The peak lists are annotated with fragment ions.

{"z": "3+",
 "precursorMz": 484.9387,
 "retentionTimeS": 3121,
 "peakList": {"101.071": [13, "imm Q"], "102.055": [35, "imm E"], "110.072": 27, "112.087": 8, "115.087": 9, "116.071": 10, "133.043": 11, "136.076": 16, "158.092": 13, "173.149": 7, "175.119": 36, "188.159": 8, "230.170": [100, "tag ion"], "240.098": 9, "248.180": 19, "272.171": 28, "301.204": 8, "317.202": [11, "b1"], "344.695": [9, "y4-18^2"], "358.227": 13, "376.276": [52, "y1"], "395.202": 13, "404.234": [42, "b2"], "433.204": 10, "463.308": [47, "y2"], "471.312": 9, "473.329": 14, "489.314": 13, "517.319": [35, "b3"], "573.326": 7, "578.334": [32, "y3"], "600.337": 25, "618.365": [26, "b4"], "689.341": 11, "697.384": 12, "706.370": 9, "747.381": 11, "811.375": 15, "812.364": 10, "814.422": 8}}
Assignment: [+229.1629]-SSLTEQDSK[+229.1629] (99%)
Mods: a TMT 6/10/11-plex tag on the N-terminus and a TMT 6/10/11-plex tag on K9
Chemical formula: C55[13C]8H107N13[15N]2O23
Theoretical neutral mass: 1451.7873 Da
Precursor error: +4.8 ppm
Bond coverage: 7 of 8
Specificity: one end was not made by the enzyme
Stretches of unproven order: E5-Q6

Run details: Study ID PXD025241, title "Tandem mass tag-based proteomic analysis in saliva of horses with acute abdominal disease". The sample analysed here came from Equus caballus. Experimental condition: material: saliva; mixed conditions: acute abdominal disease and healthy horses with pooled internal standard. Digestion of the proteins employed trypsin. The instrument used was Q Exactive Plus.